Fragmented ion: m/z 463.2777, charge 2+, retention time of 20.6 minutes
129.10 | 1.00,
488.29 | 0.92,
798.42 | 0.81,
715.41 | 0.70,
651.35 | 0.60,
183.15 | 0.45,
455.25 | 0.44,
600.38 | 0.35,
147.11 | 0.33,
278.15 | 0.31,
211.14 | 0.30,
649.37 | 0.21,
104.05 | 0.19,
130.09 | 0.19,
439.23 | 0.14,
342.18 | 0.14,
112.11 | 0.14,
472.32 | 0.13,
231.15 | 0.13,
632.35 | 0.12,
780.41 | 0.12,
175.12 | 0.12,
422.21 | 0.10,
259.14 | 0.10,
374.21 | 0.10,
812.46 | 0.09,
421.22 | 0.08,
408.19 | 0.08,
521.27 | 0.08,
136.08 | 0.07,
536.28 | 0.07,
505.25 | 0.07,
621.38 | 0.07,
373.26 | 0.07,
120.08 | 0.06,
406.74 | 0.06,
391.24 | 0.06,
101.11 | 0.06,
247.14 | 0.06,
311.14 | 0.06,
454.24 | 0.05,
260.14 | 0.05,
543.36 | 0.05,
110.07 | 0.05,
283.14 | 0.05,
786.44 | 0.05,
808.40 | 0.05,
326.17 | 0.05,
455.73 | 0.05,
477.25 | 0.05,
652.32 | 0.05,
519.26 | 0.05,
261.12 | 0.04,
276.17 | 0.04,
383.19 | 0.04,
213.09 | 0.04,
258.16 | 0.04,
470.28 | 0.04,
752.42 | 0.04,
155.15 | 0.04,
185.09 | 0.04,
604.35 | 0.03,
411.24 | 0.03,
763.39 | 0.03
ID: [+26.0157]-LADGAVVVR
Match probability: 75%
Alternatives: n/a
Observed mass: 924.541 Da
Fragment annotation:
112.11,a1+
175.12,y1+
183.15,a2+
211.14,b2+
326.17,b3+
373.26,y3+
383.19,b4+
472.32,y4+
543.36,y5+
600.38,y6+
715.41,y7+
786.44,y8+

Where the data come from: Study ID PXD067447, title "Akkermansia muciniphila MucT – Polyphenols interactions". The sample material stems from Akkermansia muciniphila ATCC BAA-835. Conditions of this sample: strain: MucT (ATCC BAA-835); material: cells; medium: basal medium; treatment: vehicle control; time: 21 h. Proteins were cut into peptides with trypsin. Peptides were fragmented with HCD and the spectra were recorded on Orbitrap Exploris 480.